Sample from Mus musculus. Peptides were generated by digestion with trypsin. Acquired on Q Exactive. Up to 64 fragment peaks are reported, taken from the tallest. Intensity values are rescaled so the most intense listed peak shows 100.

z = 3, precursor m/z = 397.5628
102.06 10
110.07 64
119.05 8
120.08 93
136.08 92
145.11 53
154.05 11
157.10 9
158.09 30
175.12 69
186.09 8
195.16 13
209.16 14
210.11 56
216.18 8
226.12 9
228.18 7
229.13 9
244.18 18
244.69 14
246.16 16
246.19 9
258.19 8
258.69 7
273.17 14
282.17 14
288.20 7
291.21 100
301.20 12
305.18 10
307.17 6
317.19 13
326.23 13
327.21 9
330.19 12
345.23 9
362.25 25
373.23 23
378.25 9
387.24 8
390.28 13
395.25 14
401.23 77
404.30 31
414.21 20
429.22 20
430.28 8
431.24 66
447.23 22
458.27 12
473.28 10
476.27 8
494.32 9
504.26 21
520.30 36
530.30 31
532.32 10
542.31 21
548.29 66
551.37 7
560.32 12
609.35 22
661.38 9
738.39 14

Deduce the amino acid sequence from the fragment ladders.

Neutral precursor mass: 1189.667 Da, from m/z 397.5628 at charge 3+.

y ladder as read from the C-terminus, with water plus a proton (19.018) as the base:
y1 175.12: +156.10 = R
y2 246.16: +71.04 = A
y3 317.19: +71.03 = A
y4 431.24: +114.05 = N
y5 530.30: +99.06 = V
Delta mass, final y ion to intact peptide (MH+): 660.37 = an unresolved gap

b-ion series, N-terminus onward, starting at 1.007 (a proton):
b1 273.17: +272.16 = Q with the terminal +144.10
b2 330.19: +57.02 = G
b3 401.23: +71.04 = A
b4 548.29: +147.06 = F
b5 661.38: +113.09 = L/I

Peptide match (itraq4)-QGAFLVNAAR; calc. mass 1189.669 Da. Telling L from I takes more than these masses.

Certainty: near certain, 99%
Interpreted peaks: 175.12 y1, 246.16 y2, 317.19 y3, 431.24 y4, 530.30 y5, 273.17 b1, 330.19 b2, 401.23 b3, 548.29 b4, 661.38 b5, 158.09 y1-NH3, 229.13 y2-NH3, 414.21 y4-NH3, 373.23 a3, 520.30 a4, 120.08 imm(F), 145.11 whole tag